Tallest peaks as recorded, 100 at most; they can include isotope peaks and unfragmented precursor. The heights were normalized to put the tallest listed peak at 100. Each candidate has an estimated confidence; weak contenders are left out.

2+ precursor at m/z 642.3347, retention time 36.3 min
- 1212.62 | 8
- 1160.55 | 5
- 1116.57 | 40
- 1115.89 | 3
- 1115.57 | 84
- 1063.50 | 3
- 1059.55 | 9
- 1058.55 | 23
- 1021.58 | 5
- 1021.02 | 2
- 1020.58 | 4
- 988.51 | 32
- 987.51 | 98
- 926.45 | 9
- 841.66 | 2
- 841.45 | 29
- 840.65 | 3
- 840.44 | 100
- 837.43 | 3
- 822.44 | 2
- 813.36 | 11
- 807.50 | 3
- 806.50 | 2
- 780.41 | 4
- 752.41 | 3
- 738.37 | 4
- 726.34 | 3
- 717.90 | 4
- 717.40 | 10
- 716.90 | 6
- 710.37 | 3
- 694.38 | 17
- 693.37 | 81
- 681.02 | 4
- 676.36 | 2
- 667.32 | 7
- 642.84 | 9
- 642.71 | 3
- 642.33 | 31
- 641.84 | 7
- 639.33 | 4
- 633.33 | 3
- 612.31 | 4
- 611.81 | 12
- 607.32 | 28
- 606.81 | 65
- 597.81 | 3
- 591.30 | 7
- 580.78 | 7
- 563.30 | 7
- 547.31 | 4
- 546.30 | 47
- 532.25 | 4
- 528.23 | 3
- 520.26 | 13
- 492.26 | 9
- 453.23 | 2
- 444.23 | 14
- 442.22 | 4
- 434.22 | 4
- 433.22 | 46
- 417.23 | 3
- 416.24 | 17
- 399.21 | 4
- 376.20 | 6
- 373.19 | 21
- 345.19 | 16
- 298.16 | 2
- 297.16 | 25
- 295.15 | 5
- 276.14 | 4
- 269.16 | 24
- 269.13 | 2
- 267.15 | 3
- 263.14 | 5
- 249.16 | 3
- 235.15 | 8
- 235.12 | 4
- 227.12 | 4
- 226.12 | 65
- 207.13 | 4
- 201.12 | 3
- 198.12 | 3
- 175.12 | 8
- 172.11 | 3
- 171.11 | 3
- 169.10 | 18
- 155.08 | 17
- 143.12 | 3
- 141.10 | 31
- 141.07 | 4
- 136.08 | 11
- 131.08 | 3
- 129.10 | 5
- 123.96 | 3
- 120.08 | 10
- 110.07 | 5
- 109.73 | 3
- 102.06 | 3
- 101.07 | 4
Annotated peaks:
- 175.12: y1
- 376.20: y4
- 433.22: y5
- 546.30: y6
- 693.37: y7
- 840.44: y8
- 987.51: y9
- 1058.55: y10
- 1115.57: y11
- 1212.62: y12
- 606.81: y12^2
- 169.10: b2
- 226.12: b3
- 297.16: b4
- 444.23: b5
- 591.30: b6
- 738.37: b7
- 597.81: y12-H2O^2
- 141.10: a2
- 198.12: a3
- 269.16: a4
- 563.30: a6
- 710.37: a7
- 642.33: p^2
- 143.12: int. LG-CO
- 155.08: int. PG
- 171.11: int. LG
- 267.15: int. FF-CO
- 276.14: int. GAF
- 295.15: int. FF
- 373.19: int. PGAF
- 442.22: int. FFF
- 520.26: int. PGAFF
- 667.32: int. PGAFFF
- 120.08: Imm-F
- 227.12: b3 M+1
- 298.16: b4 M+1
- 434.22: y5 M+1
- 547.31: y6 M+1
- 607.32: y12^2 M+1
- 642.84: p^2 M+1
- 694.38: y7 M+1
- 841.45: y8 M+1
- 988.51: y9 M+1
- 1059.55: y10 M+1
- 1116.57: y11 M+1
Top hit: APGAFFFLGGGSR
Reliability: 0.99
Chemical formula: C61H86N16O15; Precursor error: +7.0 ppm; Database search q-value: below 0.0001; Taxon: Acididesulfobacillus acetoxydans; Observed mass: 1282.655 Da; Order taken from the database: G10-S12
Further peaks fit a co-eluting peptide: GTQAAVLVDRFHIPHISTGDMFR, charge 4, m/z 642.84; its peaks: y3 453.23, y7 813.36, y8 926.45, y9 1063.50, y10 1160.55

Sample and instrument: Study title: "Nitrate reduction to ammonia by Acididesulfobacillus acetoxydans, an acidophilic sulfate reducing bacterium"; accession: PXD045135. The sample was obtained from Acididesulfobacillus acetoxydans. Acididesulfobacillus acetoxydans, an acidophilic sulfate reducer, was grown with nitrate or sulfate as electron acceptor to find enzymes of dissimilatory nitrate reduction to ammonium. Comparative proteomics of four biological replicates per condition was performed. Conditions of this sample: strain: DSM 29876; material: cells; medium: anoxic basal medium with glycerol and yeast extract; time: mid-exponential phase; treatment: nitrate as electron acceptor (20 mM nitrate). The digesting enzyme was trypsin. Run on Orbitrap Exploris 480, fragmented with HCD.